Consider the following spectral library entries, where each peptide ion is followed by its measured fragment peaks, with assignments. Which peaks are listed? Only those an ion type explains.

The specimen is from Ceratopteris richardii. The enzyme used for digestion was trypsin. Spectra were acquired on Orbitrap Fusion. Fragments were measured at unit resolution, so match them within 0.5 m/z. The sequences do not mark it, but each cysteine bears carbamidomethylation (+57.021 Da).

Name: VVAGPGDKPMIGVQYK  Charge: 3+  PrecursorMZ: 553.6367
731.1 <1.000> [y14++] 695.5 <0.171> [y13++] 666.7 <0.126> [y12++ or b14-H2O++] 199.2 <0.052> [b2] 780.6 <0.035> [y15++] 594.5 <0.028> [y5] 171.1 <0.023> [a2]
Probability: 99%

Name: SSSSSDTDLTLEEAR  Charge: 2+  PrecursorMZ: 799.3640
790.3 <1.000> [precursor-H2O++] 718.2 <0.777> [y6] 504.2 <0.470> [y4] 1047.6 <0.437> [y9] 617.4 <0.431> [y5] 712.4 <0.375> [y13++] 1249.7 <0.372> [y11] 946.5 <0.343> [y8] 831.7 <0.256> [y7] 739.3 <0.238> [a8]
880.3 <0.222> [b9] 1352.7 <0.217> [b13] 947.5 <0.207> [y8 isotope] 375.0 <0.194> [y3] 1162.5 <0.190> [y10]
Probability: 99%

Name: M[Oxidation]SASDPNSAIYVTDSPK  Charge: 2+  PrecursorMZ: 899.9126
1291.8 <1.000> [y12] 809.7 <0.681> [y7] 1494.1 <0.446> [y14] 646.5 <0.304> [y6] 1564.8 <0.295> [y15] 1495.0 <0.287> [y14 isotope] 1252.8 <0.282> [b12] 877.4 <0.253> [b9] 508.1 <0.201> [b5]
Probability: 99%

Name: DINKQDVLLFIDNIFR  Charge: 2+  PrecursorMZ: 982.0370
924.8 <1.000> [y15++] 1037.6 <0.671> [y8] 1150.7 <0.663> [y9] 1492.9 <0.599> [y12] 777.5 <0.528> [y6] 1364.8 <0.486> [y11] 549.3 <0.456> [y4] 1038.6 <0.379> [y8 isotope] 1365.8 <0.364> [y11 isotope] 664.4 <0.341> [y5]
1493.8 <0.336> [y12 isotope] 1249.8 <0.310> [y10] 813.5 <0.300> [b7] 1186.6 <0.284> [b10] 778.4 <0.276> [y6 isotope] 1022.5 <0.218> [b9-NH3] 1187.7 <0.154> [b10 isotope] 665.4 <0.144> [y5 isotope] 1151.7 <0.139> [y9 isotope]
Probability: 99%